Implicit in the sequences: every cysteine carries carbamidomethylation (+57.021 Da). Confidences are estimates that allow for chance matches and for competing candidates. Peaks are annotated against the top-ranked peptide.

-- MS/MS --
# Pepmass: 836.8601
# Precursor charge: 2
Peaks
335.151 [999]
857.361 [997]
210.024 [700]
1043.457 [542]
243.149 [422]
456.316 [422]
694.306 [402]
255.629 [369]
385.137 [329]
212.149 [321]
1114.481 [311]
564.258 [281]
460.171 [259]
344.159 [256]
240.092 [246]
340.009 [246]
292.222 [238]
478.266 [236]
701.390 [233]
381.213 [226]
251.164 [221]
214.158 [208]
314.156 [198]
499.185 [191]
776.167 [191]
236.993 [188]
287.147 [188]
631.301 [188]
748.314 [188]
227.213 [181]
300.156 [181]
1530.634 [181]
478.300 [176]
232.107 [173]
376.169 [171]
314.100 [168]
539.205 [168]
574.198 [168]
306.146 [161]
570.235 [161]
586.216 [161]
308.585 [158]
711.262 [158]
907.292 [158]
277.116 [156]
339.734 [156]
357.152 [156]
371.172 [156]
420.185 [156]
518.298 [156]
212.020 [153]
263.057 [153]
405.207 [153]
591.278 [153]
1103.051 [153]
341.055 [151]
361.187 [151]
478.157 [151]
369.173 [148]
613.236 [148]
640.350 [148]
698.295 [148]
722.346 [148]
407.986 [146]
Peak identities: 335.151 -> y2+ +CR, 694.306 -> y5+ +MID, 857.361 -> y6+ +Y, 1043.457 -> y7+ +W, 1114.481 -> y8+ +A, 420.185 -> y6-H2O++, 613.236 -> b6-NH3+
Peptide call: DLNSEAWYMIDCR
Assignment confidence: 0.90
Mods: only the fixed ones; Molecular formula: C71H105N19O24S2; Calculated monoisotopic mass: 1671.7021 Da; Precursor mass error: +2.1 ppm; Matched intensity: 23%; Bond coverage: 5 of 12; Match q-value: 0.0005; From protein: ATPase synthesis protein 25, mitochondrial (ATP25, Q03153); Protein positions: 211-223; Species: Saccharomyces cerevisiae; Order taken from the database: D1-E5, M9-D11, C12-R13

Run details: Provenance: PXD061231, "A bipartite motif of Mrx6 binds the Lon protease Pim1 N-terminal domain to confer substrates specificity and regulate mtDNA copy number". Source species: Saccharomyces cerevisiae. Sample details: material: mitochondria. Digest: trypsin. Acquired on impact II. Where isotope peaks gave a fragment's charge, it was converted to its singly charged m/z.